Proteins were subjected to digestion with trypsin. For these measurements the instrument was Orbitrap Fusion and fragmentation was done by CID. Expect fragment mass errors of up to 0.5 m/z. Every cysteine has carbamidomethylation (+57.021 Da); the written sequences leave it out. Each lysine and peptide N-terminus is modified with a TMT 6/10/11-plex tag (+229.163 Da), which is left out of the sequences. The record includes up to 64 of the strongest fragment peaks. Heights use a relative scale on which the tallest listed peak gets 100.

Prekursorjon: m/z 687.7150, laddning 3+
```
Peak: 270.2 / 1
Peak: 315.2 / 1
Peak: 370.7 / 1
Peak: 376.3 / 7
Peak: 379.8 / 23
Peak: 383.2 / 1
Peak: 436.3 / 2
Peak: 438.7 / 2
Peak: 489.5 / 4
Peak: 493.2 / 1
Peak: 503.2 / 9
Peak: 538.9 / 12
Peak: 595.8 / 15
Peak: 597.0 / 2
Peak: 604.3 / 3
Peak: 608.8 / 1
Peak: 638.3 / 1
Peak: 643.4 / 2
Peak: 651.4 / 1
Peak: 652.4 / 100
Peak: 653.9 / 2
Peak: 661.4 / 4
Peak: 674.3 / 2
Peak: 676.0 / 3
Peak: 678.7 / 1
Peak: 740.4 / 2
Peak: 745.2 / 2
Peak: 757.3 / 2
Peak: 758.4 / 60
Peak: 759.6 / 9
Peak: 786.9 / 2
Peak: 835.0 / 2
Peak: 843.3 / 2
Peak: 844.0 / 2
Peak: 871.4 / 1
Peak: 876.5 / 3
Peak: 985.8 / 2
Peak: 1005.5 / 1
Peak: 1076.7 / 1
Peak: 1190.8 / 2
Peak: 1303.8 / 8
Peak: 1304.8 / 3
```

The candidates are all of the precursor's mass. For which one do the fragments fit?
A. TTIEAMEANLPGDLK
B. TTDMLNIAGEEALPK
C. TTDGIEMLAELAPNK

TTIEAMEANLPGDLK (A).

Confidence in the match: 99%
What each peak is: b(10) 2+ at 652.4 | y(5) at 758.4 | y(5) 2+ at 379.8 | b(9) 2+ at 595.8 | b(8) 2+ at 538.9 | b(7) 2+ at 503.2 | y(5) isotope at 759.6 | b(10) at 1303.8 | y(1) at 376.3 | y(2) at 489.5 | y(4) at 661.4 | b(6) at 876.5 | b(10) isotope at 1304.8 | y(3) at 604.3 | y(6) 2+ at 436.3 | b(5) at 745.2 | b(9) at 1190.8 | b(7) at 1005.5